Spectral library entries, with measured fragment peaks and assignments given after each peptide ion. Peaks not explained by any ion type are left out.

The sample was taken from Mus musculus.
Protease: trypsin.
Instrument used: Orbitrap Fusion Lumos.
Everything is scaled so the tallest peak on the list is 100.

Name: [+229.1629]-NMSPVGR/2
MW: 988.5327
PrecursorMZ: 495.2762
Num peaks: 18
158.0927 16 y1-NH3
175.1193 32 y1
215.1143 8 y2-NH3
230.1707 100 intact tag
232.1408 5 y2
316.2188 5 a1
344.2138 20 b1
411.2355 11 y4-NH3
428.2623 8 y4
447.2591 5 a2
475.2545 17 b2
515.2943 5 y5
534.2915 6 a3
544.2761 12 b3-H2O
562.2864 35 b3
646.3352 6 y6
730.4138 5 a5
758.4074 4 b5
How sure: very high

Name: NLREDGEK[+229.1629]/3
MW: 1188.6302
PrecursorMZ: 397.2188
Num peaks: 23
187.0719 3 int GE
200.1400 14 a2
230.1710 41 intact tag
244.1583 5 y2-H2O(2+)
253.1667 9 y2(2+)
286.1519 4 int RE
359.2506 4 y1-NH3
376.2770 100 y1
383.1686 3 int RED-H2O
384.2367 4 b3
401.1792 10 int RED
458.2008 3 int REDG
473.2474 3 y6-NH3(2+)
481.7604 5 y6(2+)
487.3092 17 y2-H2O
505.3201 9 y2
514.2632 5 int LRED
538.3025 3 y7(2+)
544.3308 6 y3-H2O
562.3413 10 y3
611.2800 6 b5-NH3
628.3066 9 b5
685.3277 4 b6
How sure: very high